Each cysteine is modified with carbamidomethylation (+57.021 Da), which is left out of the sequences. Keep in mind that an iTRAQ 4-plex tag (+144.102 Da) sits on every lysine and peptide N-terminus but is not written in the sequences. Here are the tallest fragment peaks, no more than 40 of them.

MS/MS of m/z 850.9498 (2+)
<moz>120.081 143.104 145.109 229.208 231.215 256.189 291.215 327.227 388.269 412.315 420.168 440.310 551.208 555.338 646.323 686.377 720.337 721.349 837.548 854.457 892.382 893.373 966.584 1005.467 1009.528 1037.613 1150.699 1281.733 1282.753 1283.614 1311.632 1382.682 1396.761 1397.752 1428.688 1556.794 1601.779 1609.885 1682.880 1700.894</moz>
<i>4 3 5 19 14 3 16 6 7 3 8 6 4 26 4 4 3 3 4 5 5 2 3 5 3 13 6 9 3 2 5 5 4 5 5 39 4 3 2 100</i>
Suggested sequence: CDMIAEAIVAAVK with a sodium ion in place of a proton (+21.982 Da); the site is not settled (prob. 0.90)
Protein: Succinate--CoA ligase [ADP-forming] subunit beta (sucC, Q5F878)
Species: Neisseria gonorrhoeae
Peak identities: cleaved tag 145.109; y1 291.215; b2 420.168; b3 551.208; y8 966.584; y9 1037.613; y10 1150.699; y11 1281.733; b11 1311.632; y12 1396.761; precursor 1700.894

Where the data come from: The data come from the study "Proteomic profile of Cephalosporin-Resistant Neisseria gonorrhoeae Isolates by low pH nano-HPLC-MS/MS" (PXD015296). The sample derives from Neisseria gonorrhoeae. Sample conditions: material: cells; medium: GC agar; time: 20 h growth; extract: whole-cell lysate, tryptic peptides; itraq channels: reference strain ATCC 49226 (114) and three cephalosporin-resistant clinical isolates (115, 116, 117). The protease used was trypsin. The instrument used was Q Exactive.